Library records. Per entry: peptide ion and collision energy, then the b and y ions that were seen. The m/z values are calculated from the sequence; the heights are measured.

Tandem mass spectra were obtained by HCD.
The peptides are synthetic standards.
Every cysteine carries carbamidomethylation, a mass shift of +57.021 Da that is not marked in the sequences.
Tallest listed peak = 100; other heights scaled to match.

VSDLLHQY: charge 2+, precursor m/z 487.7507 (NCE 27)
182.081 <6> [y1] 187.108 <30> [b2] 302.135 <13> [b3] 310.140 <6> [y2] 397.214 <2> [b7^2]
415.219 <3> [b4] 447.199 <35> [y3] 560.283 <20> [y4] 665.362 <2> [b6] 673.367 <16> [y5]
788.394 <59> [y6] 793.420 <4> [b7] 875.426 <100> [y7]

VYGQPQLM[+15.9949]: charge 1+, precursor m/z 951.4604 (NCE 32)
166.053 <7> [y1] 263.139 <12> [b2] 279.137 <34> [y2] 320.160 <3> [b3] 407.196 <4> [y3]
448.219 <7> [b4] 504.249 <100> [y4] 545.272 <2> [b5] 673.330 <3> [b6] 786.414 <1> [b7]

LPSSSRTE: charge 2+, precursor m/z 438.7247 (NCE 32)
211.144 <5> [b2] 382.183 <69> [y7^2] 492.241 <5> [y4] 579.273 <30> [y5] 666.305 <100> [y6]
763.358 <36> [y7]

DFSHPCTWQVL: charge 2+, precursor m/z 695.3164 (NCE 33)
132.102 <61> [y1] 231.170 <100> [y2] 263.103 <16> [b2] 350.135 <3> [b3] 359.229 <4> [y3]
372.642 <2> [b6^2] 423.166 <7> [b7^2] 487.194 <52> [b4] 516.206 <36> [b8^2] 580.235 <12> [b9^2]
584.246 <6> [b5] 629.769 <6> [b10^2] 744.277 <23> [b6] 845.325 <87> [b7] 1031.404 <49> [b8]
1159.463 <74> [b9] 1258.531 <4> [b10]

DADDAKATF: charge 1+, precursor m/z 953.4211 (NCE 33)
166.086 <3> [y1] 187.071 <39> [b2] 267.134 <7> [y2] 302.098 <66> [b3] 417.125 <100> [b4]
466.266 <40> [y4] 488.162 <70> [b5] 537.303 <17> [y5] 616.257 <12> [b6] 652.330 <6> [y6]
687.294 <84> [b7] 788.342 <20> [b8]

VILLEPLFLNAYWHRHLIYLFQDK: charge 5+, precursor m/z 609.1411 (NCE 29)
147.113 <9> [y1] 213.160 <24> [b2] 262.140 <6> [y2] 326.244 <31> [b3] 390.198 <4> [y3]
439.328 <13> [b4] 537.267 <8> [y4] 568.370 <36> [b5] 588.824 <1> [y9^2] 606.986 <3> [y13^3]
630.665 <4> [y14^3] 650.351 <5> [y5] 665.423 <17> [b6] 666.875 <4> [y10^2] 668.680 <33> [y15^3]
706.374 <45> [y16^3] 735.404 <13> [y11^2] 755.397 <100> [y17^3] 778.507 <8> [b7] 793.092 <15> [y18^3]
813.414 <14> [y6] 825.443 <42> [y19^3] 828.444 <12> [y12^2] 868.457 <4> [y20^3] 906.151 <1> [y21^3]
909.976 <9> [y13^2] 925.576 <3> [b8] 926.498 <8> [y7] 927.519 <5> [b22^3] 945.494 <9> [y14^2]
1002.516 <23> [y15^2] 1039.582 <3> [y8] 1059.058 <8> [y16^2] 1132.592 <6> [y17^2] 1176.641 <1> [y9]
1237.660 <1> [y19^2]

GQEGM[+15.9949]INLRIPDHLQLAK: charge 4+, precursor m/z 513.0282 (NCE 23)
147.113 <2> [y1] 186.087 <34> [b2] 315.130 <6> [b3] 355.221 <2> [y6^2] 461.261 <3> [y8^2]
473.281 <2> [y12^3] 510.975 <3> [y13^3] 559.987 <6> [y14^3] 572.377 <2> [y5] 578.994 <56> [y15^3]
595.854 <2> [y10^2] 622.008 <100> [y16^3] 652.396 <2> [y11^2] 709.417 <8> [y12^2] 765.959 <7> [y13^2]
921.515 <3> [y8]

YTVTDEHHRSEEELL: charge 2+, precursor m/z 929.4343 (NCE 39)
132.102 <13> [y1] 245.186 <13> [y2] 265.118 <100> [b2] 364.187 <4> [b3] 465.234 <7> [b4]
570.265 <4> [b9^2] 580.261 <6> [b5] 613.781 <6> [b10^2] 678.302 <12> [b11^2] 742.824 <13> [b12^2]
807.345 <15> [b13^2] 846.363 <18> [b7] 875.447 <37> [y7] 1012.506 <66> [y8] 1149.565 <40> [y9]
1278.607 <34> [y10] 1393.634 <22> [y11] 1494.682 <40> [y12] 1593.750 <13> [y13]

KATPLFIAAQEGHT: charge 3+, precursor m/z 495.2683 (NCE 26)
120.066 <8> [y1] 200.139 <1> [b2] 256.166 <1> [b5^2] 257.124 <3> [y2] 286.127 <7> [y5^2]
301.187 <3> [b3] 314.146 <10> [y3] 321.646 <9> [y6^2] 329.700 <7> [b6^2] 357.164 <7> [y7^2]
386.242 <15> [b7^2] 398.240 <3> [b4] 413.706 <6> [y8^2] 421.760 <13> [b8^2] 443.188 <15> [y4]
457.279 <2> [b9^2] 487.241 <2> [y9^2] 511.324 <31> [b5] 571.247 <21> [y5] 642.284 <54> [y6]
658.392 <100> [b6] 713.321 <62> [y7] 771.476 <34> [b7] 826.405 <10> [y8] 842.513 <12> [b8]
913.551 <3> [b9] 973.474 <2> [y9]

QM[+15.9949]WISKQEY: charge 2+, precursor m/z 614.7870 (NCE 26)
182.081 <39> [y1] 276.101 <30> [b2] 311.124 <6> [y2] 395.699 <2> [b6^2] 439.182 <13> [y3]
459.729 <4> [b7^2] 462.181 <10> [b3] 477.240 <6> [y7^2] 524.250 <21> [b8^2] 550.758 <4> [y8^2]
567.277 <24> [y4] 575.265 <10> [b4] 654.309 <100> [y5] 662.297 <4> [b5] 767.393 <34> [y6]
790.392 <9> [b6] 918.450 <6> [b7] 953.473 <56> [y7] 1047.493 <5> [b8] 1100.508 <4> [y8]

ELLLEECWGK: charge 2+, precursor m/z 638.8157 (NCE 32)
147.113 <5> [y1] 204.134 <17> [y2] 243.134 <86> [b2] 356.218 <24> [b3] 390.214 <26> [y3]
461.210 <5> [y7^2] 469.302 <2> [b4] 517.752 <2> [y8^2] 550.244 <28> [y4] 679.287 <45> [y5]
808.329 <100> [y6] 921.413 <82> [y7] 1034.498 <45> [y8]

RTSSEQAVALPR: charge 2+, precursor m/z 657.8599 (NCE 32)
175.119 <76> [y1] 258.156 <4> [b2] 272.172 <61> [y2] 345.164 <7> [b6^2] 380.683 <36> [b7^2]
385.256 <16> [y3] 430.217 <43> [b8^2] 432.220 <6> [b4] 456.293 <19> [y4] 465.736 <21> [b9^2]
529.285 <3> [y10^2] 555.361 <15> [y5] 561.263 <42> [b5] 626.398 <21> [y6] 689.321 <13> [b6]
754.457 <51> [y7] 760.358 <46> [b7] 859.427 <27> [b8] 883.500 <10> [y8] 930.464 <82> [b9]
970.532 <16> [y9] 1043.548 <100> [b10] 1057.564 <36> [y10] 1140.601 <21> [b11] 1158.611 <67> [y11]

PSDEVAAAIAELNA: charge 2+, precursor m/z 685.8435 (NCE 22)
204.098 <50> [y2] 317.182 <33> [y3] 446.225 <16> [y4] 517.262 <65> [y5] 528.230 <35> [b5]
599.267 <27> [b6] 630.346 <50> [y6] 670.304 <61> [b7] 701.383 <28> [y7] 741.341 <100> [b8]
854.425 <80> [b9] 925.463 <20> [b10] 1054.505 <72> [b11] 1167.589 <32> [b12]

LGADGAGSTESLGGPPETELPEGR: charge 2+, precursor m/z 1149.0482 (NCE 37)
171.113 <10> [b2] 175.119 <11> [y1] 232.140 <44> [y2] 242.150 <5> [b3] 357.177 <9> [b4]
361.183 <4> [y3] 414.198 <6> [b5] 458.236 <100> [y4] 485.235 <3> [b6] 571.320 <44> [y5]
629.289 <2> [b8] 700.362 <9> [y6] 730.337 <1> [b9] 801.410 <24> [y7] 859.379 <1> [b10]
930.453 <4> [y8] 1027.505 <15> [y9] 1124.558 <44> [y10] 1181.580 <26> [y11] 1238.601 <65> [y12]
1351.685 <15> [y13] 1438.717 <21> [y14] 1567.760 <7> [y15] 1668.807 <7> [y16] 1755.840 <3> [y17]
1812.861 <6> [y18]